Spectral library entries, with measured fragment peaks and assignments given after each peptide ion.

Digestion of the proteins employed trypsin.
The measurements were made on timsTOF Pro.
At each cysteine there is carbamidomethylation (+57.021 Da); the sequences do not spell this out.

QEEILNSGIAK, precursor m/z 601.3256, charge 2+
(227.18 4) (IL internal)
(241.08 4) (b2-NH3)
(269.16 4)
(297.16 4)
(298.11 6)
(298.16 4)
(342.12 4)
(344.19 8)
(352.11 11)
(354.18 5)
(369.14 30) (b3-H2O)
(370.12 8) (b3-NH3)
(372.18 13) (LNSG internal)
(385.26 5)
(387.15 10) (b3)
(388.26 7) (y4)
(397.13 4)
(414.75 5)
(418.20 5)
(439.27 6)
(443.22 13)
(454.23 8)
(455.21 7)
(456.21 5)
(457.28 23) (y5-H2O)
(467.26 6)
(470.76 4)
(475.28 28) (y5)
(476.30 5)
(482.23 7) (b4-H2O)
(483.20 7) (b4-NH3)
(483.22 5)
(486.28 5)
(488.21 4)
(528.31 4)
(537.22 6)
(572.31 4) (y6-NH3)
(574.31 4)
(577.35 4)
(580.29 6)
(583.81 8)
(589.33 52) (y6)
(589.34 15)
(592.32 42) (p-H2O^2+)
(592.34 4)
(595.30 27) (b5-H2O)
(614.32 5)
(661.47 9)
(667.32 4)
(702.41 100) (y7)
(709.36 11) (b6-H2O)
(779.36 6)
(815.50 44) (y8)
(827.47 5)
(835.40 9)
(836.39 10)
(853.41 24) (b8-H2O)
(891.43 5)
(927.52 5)
(937.49 9)
(944.54 44) (y9)
(967.50 8)
(1065.60 4)
(1073.58 6) (y10)
Reliability: 0.99